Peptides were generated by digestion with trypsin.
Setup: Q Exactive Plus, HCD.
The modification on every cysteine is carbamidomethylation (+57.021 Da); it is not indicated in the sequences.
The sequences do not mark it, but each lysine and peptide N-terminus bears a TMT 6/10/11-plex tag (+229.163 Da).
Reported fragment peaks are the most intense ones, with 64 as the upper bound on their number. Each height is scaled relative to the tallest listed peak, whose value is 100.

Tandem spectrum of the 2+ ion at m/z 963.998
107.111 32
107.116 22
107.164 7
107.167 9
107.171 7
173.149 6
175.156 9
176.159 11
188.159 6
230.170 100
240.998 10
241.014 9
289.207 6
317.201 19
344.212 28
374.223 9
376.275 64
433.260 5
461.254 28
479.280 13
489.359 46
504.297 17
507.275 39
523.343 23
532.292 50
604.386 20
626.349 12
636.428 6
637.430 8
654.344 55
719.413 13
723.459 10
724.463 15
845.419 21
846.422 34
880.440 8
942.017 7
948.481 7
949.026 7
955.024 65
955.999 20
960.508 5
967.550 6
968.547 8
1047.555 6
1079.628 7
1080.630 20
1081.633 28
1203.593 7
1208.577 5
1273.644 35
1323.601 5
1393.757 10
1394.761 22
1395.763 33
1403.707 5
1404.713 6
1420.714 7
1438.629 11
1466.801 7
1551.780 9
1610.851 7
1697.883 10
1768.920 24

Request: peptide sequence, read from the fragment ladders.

The precursor ion (m/z 963.998, charge 2+) has a neutral mass of 1925.981 Da.

The y-ion series, read from the C-terminus, with a start of 19.018 (water plus a proton):
y1 376.275: +357.257 = K(+229.16)
y2 489.359: +113.084 = L/I
y3 604.386: +115.027 = D
y4 719.413: +115.027 = D
y6 948.481: +229.068 = a gap that fits D + N (order open)
y7 1047.555: +99.074 = V
y9 1273.644: +226.089 = a gap that fits E + P (order open)
y10 1420.714: +147.070 = F
Last y ion to MH+: 506.27 = a gap that fits N + Y, after taking off the terminal +229.16 (order open)

b-ion ladder, read starting at the N-terminus, from a single proton (1.007):
b1 344.212: +343.205 = N with the terminal +229.16
b2 507.275: +163.063 = Y
b3 654.344: +147.069 = F
b5 880.440: +226.096 = a gap that fits E + P (order open)
b? 1208.577: +328.137 = a gap that this step does not resolve
b? 1323.601: +115.024 = D
b? 1438.629: +115.028 = D
The whole peptide (MH+ - H2O) lies 470.35 above the last b ion, matching a gap that fits K(+229.16) + L/I (order open)

These steps get as far as NYF[226.096]V[229.068]DDLK, leaving the gaps open. I and L are not distinguished.

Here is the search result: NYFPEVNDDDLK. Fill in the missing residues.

226.096: PE, 226.095 by calculation
229.068: ND, 229.070 by calculation
The whole peptide comes to 1925.978 Da, against 1925.981 measured.

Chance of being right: 99%
Peak identities: 230.170: intact tag | 344.212: b1 | 376.275: y1 | 479.280: a2 | 489.359: y2 | 507.275: b2 | 604.386: y3 | 626.349: a3 | 654.344: b3 | 719.413: y4 | 880.440: b5 | 948.481: y6 | 1047.555: y7 | 1208.577: b8 | 1273.644: y9 | 1323.601: b9 | 1420.714: y10 | 1438.629: b10
Another precursor seems to contribute: SGSAPTDLNESLFK, 2+, precursor 962.53. Ions: 374.223: b2 | 461.254: b3 | 523.343: y2 | 532.292: b4 | 636.428: y3 | 723.459: y4 | 845.419: b7 | 1079.628: y7